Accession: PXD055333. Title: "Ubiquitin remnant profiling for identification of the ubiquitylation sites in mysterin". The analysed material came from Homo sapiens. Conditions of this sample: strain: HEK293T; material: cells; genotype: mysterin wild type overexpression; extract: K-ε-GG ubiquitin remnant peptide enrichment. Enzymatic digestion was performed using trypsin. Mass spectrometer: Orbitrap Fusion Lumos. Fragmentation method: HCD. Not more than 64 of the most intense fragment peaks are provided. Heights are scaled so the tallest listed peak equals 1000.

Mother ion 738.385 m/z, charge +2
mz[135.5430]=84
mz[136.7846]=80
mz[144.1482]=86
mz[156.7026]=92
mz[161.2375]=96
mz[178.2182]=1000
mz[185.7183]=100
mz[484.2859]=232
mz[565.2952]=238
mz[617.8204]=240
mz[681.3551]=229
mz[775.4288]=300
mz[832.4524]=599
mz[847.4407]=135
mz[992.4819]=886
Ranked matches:
#1 AGLK[+114.0429]C[+57.0215]GPITSTTR: 0.90
PTMs: a diglycine remnant of ubiquitin on K4 and carbamidomethylation on C5
Chemical formula: C60H106N20O21S
Cleavages seen: 5 of 12
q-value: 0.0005
From protein: Ankyrin repeat and LEM domain-containing protein 2 (ANKLE2, Q86XL3)
Species: Homo sapiens
Residues whose order the peaks leave open: A1-L3, P7-I8, T9-R13
Fragment assignments:
y5	565.2952
y7	775.4288
y8	832.4524
y9	992.4819
y10^2	617.8204
b4	484.2859